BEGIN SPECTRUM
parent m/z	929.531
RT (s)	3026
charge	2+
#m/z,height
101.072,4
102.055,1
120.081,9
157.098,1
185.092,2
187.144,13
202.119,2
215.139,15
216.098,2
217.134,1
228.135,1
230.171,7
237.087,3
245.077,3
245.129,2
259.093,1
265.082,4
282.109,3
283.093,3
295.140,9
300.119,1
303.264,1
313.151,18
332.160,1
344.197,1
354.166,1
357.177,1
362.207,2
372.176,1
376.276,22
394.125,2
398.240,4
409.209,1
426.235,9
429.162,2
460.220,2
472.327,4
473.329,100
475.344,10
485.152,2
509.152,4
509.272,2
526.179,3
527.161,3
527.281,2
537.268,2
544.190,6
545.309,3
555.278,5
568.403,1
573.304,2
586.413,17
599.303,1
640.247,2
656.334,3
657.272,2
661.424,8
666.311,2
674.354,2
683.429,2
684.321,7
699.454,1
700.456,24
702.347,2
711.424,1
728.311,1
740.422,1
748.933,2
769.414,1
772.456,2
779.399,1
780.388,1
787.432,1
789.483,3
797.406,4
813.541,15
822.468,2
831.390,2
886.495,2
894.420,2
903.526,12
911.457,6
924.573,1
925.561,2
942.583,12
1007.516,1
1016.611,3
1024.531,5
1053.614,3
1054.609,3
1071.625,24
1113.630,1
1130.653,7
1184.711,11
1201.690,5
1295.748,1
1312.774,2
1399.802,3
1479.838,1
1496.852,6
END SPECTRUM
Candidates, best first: {"TLFPSQIEELNLPK(tmt)": "99%"}
Elemental formula: C83[13C]4H141N18[15N]O25
Calculated mass: 1857.0451 Da
Matched intensity: 71%
From protein: Serine protease inhibitor A3K (Serpina3k, P07759)
Position in protein: 301-314
Organism: Mus musculus
Neutral mass: 1857.047 Da
Residues whose order the peaks leave open: T1-L2
Interpreted peaks: 101.072 imm Q, 102.055 imm E, 120.081 imm F, 157.098 internal PS-28, 185.092 internal PS, 187.144 a2, 215.139 b2, 216.098 internal SQ, 217.134 internal FP-28, 228.135 internal LN, 230.171 cleaved tag, 245.129 internal FP, 259.093 internal EE, 295.140 internal PSQ-18, 313.151 internal PSQ, 332.160 internal FPS, 344.197 b3-18, 354.166 internal IEE-18, 357.177 internal ELN, 362.207 b3, 372.176 internal IEE, 376.276 y1, 426.235 internal PSQI, 460.220 internal FPSQ, 473.329 y2, 555.278 internal PSQIE, 568.403 y3-18, 586.413 y3, 674.354 b6, 683.429 y4-17, 684.321 internal PSQIEE, 700.456 y4, 740.422 y11-17^2, 748.933 y11^2, 787.432 b7, 813.541 y5, 822.468 y12^2, 924.573 y6-18, 925.561 y6-17, 942.583 y6, 1053.614 y7-18, 1054.609 y7-17, 1071.625 y7, 1184.711 y8, 1295.748 y9-17, 1312.774 y9, 1399.802 y10, 1479.838 y11-17, 1496.852 y11

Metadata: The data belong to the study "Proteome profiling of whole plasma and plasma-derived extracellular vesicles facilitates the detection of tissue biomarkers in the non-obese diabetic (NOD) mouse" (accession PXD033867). Derived from Mus musculus. Conditions of this sample: strain: NOD; fraction: HiRIEF fraction 02. Proteins were subjected to digestion with trypsin. The mass spectrometer used was Q Exactive HF, with HCD as the fragmentation method.